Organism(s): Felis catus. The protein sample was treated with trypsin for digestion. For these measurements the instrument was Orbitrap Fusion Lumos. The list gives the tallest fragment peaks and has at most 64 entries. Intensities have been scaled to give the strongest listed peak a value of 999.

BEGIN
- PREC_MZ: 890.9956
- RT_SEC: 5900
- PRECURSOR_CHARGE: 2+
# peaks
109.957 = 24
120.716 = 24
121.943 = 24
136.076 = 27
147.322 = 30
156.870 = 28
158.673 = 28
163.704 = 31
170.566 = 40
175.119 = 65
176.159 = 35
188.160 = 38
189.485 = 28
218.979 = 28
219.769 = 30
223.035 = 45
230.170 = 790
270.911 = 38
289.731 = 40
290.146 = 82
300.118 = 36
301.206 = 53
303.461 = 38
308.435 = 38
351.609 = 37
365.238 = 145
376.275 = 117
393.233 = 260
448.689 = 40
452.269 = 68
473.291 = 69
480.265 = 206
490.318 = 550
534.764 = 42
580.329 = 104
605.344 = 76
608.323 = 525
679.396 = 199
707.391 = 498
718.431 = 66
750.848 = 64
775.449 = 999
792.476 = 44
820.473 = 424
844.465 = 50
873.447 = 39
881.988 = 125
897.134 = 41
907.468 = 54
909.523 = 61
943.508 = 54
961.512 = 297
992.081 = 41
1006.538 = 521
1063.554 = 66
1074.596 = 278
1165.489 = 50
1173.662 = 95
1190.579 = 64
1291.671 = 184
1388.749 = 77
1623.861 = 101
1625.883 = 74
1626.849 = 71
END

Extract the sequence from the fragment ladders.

The precursor, m/z 890.9956 with charge state 2+, has neutral mass 1779.977 Da.

The y ladder begins at 19.018 (water plus a proton) and is read from the C-terminus:
y1 376.275: +357.257 = K(+229.16)
y2 490.318: +114.043 = N
y3 605.344: +115.026 = D
y4 718.431: +113.087 = L/I
y5 775.449: +57.018 = G
y ion 961.512: +186.063 = maybe W, or A + D, or E + G; order not shown
y ion 1074.596: +113.084 = L/I
y ion 1173.662: +99.066 = V
y ion 1388.749: +215.087 = maybe N + T, or Q + S; order not shown
Remainder from the last y ion to MH+: 392.23 = Y with the terminal +229.16

b ions: N-terminus first, starting mass one proton (1.007):
b1 393.233: +392.226 = Y with the terminal +229.16
b2 480.265: +87.032 = S
b3 608.323: +128.058 = Q
b4 707.391: +99.068 = V
b5 820.473: +113.082 = L/I
b ion 1006.538: +186.065 = maybe W, or A + D, or E + G; order not shown
b ion 1063.554: +57.016 = G
b ion 1291.671: +228.117 = maybe D + L/I, or E + V; order not shown
The last b ion falls 471.30 short of MH+ minus water, which corresponds to maybe K(+229.16) + N; order not shown

From these steps alone: (tmt)-YSQVL[gap 186.065]GLDNK(tmt). Any L could be I.

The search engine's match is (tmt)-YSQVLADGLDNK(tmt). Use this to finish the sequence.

The gap of 186.065 is AD, calculated 186.064.
Peptide mass: 1779.977 Da (calculated).

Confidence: secure, 99%
Peak identities:
- 775.45: y5
- 230.17: cleaved tag
- 490.32: y2
- 608.32: b3
- 1006.54: b7
- 707.39: b4
- 820.47: b5
- 961.51: y7
- 1074.60: y8
- 393.23: b1
- 480.27: b2
- 679.40: a4
- 1291.67: b10
- 365.24: a1
- 881.99: precursor-H2O²⁺
- 376.28: y1
- 580.33: a3
- 1173.66: y9
- 1388.75: y11
- 605.34: y3
- 473.29: y2-NH3
- 452.27: a2
- 718.43: y4
- 1063.55: b8
- 943.51: y7-H2O
- 792.48: a5
- 873.45: y6-NH3
- 136.08: imm. Y